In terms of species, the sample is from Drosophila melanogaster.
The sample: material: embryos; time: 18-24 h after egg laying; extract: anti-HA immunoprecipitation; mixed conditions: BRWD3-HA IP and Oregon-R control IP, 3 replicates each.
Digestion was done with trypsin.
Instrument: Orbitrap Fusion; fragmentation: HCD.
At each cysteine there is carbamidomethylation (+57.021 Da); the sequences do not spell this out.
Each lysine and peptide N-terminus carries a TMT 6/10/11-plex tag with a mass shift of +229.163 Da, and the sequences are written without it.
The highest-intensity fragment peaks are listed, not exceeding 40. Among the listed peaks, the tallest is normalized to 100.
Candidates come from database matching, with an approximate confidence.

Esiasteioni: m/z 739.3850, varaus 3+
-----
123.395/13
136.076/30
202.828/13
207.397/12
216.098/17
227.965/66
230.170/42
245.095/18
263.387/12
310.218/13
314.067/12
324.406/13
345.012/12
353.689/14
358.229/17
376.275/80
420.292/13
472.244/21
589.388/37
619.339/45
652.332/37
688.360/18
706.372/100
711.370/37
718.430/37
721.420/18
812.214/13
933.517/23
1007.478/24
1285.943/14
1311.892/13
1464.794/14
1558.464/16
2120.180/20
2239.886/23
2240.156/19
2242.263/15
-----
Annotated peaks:
136.076 → imm. Y
216.098 → internal SQ
230.170 → whole tag
245.095 → internal PM[+15.9949]
358.229 → b1
376.275 → y1
589.388 → y3
619.339 → b3
688.360 → b4-H2O
706.372 → b4
718.430 → y4
933.517 → y6
1007.478 → b7
Top hit: QFNSPM[+15.9949]GLYSQENVK (high, 99%)
Chemical formula: C92[13C]8H156N22[15N]2O30S
Calculated mass: 2215.1349 Da
Share of listed intensity explained: 52%
Bond coverage: 8 of 14
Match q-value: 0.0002
Stretches of unproven order: F2-N3, P5-G7, L8-Y9, S10-Q11, N13-V14